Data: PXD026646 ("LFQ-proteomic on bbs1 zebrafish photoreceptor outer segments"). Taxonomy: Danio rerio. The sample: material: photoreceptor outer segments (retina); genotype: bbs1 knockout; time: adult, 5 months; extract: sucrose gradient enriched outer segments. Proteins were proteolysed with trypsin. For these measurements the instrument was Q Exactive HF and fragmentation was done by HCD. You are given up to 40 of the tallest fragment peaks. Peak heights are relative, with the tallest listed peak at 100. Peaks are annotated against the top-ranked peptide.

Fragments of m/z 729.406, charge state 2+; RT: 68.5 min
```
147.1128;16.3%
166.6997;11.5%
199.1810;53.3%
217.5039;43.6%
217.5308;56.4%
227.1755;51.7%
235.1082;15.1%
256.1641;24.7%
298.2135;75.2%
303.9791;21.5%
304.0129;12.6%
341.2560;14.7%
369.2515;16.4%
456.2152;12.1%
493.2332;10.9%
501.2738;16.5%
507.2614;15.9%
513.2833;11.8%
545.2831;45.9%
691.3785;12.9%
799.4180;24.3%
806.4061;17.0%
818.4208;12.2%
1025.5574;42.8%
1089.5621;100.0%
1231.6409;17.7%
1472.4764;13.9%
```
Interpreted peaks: y1 (147.11), y4 (507.26), y6 (691.38), y7 (806.41), y10 (1089.56), y10++ (545.28), y12 (1231.64), b2 (227.18), b3 (298.21), b4 (369.25), y10-CH4SO (1025.56), y10-CH4SO++ (513.28), a2 (199.18), a4 (341.26), internal LAA (256.16)
Proposed peptides:
1. ILAAPSVDALNVM(+15.99)K - 0.99
Chemical formula: C64H112N16O20S; Calculated mass: 1456.7960 Da; Explained intensity: 67%; Bond coverage: 7 of 13; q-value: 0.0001; Protein: UDP-glucose ceramide glucosyltransferase-like 1 (uggt1, A0A8M9QEQ5); Residues: 328-341; Taxon: Danio rerio; Measured neutral mass: 1456.797 Da